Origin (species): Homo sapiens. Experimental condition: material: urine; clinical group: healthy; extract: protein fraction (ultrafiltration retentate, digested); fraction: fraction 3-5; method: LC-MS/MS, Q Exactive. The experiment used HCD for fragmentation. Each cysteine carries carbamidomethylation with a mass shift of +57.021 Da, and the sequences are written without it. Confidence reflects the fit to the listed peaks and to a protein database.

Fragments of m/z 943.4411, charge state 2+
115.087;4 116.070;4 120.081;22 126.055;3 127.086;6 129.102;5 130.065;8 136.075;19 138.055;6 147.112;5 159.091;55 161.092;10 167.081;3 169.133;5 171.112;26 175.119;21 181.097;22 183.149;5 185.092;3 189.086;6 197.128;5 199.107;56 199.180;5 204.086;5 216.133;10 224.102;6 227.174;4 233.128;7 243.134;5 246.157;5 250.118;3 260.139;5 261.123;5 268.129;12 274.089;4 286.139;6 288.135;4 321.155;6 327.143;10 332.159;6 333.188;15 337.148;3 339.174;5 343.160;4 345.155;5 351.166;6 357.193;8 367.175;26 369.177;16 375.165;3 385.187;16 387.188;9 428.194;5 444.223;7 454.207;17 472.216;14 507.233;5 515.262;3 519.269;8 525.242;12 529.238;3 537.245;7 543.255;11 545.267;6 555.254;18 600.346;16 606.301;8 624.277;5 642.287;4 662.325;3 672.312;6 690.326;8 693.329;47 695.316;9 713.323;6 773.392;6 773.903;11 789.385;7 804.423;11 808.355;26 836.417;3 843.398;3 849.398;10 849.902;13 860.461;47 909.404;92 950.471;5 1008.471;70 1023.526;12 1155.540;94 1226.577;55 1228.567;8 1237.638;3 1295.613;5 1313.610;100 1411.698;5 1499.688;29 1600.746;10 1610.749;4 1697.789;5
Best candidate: TSPTWSAFVTDSSWSAR
Assignment confidence: 0.99
Chemical formula: C84H120N22O28
Calculated mass: 1884.8642 Da
Precursor mass error: +1.8 ppm
Intensity explained: 71%
Bonds covered: 15 of 16
Protein match: Galectin-3-binding protein (LGALS3BP, Q08380)
Protein positions: 410-426
Order not fixed by the main ion series: T1-S2
What each peak is:
  120.08 F immonium
  159.09 W immonium
  161.09 a_2+
  167.08 internal-SP-H2O
  171.11 internal-PT-CO
  175.12 y_1+
  181.10 internal-PT-H2O
  185.09 internal-SP
  189.09 b_2+
  199.11 internal-PT
  246.16 y_2+
  260.14 internal-TW-CO
  268.13 b_3-H2O+
  286.14 b_3+
  288.14 internal-TW
  327.14 internal-WSA-H2O
  333.19 y_3+
  345.16 internal-WSA
  367.18 internal-PTW-H2O
  369.18 b_4-H2O+
  375.17 internal-TWS
  385.19 internal-PTW
  387.19 b_4+
  472.22 internal-SPTW
  519.27 y_4+
  543.26 internal-PTWSA
  555.25 b_5-H2O+
  606.30 y_5+
  642.29 b_6-H2O+
  690.33 internal-PTWSAF
  693.33 y_6+
  713.32 b_7-H2O+
  808.36 y_7+
  849.40 y_15++
  849.90 y_15++ isotope
  909.40 y_8+
  1008.47 y_9+
  1155.54 y_10+
  1226.58 y_11+
  1313.61 y_12+
  1499.69 y_13+
  1600.75 y_14+
  1697.79 y_15+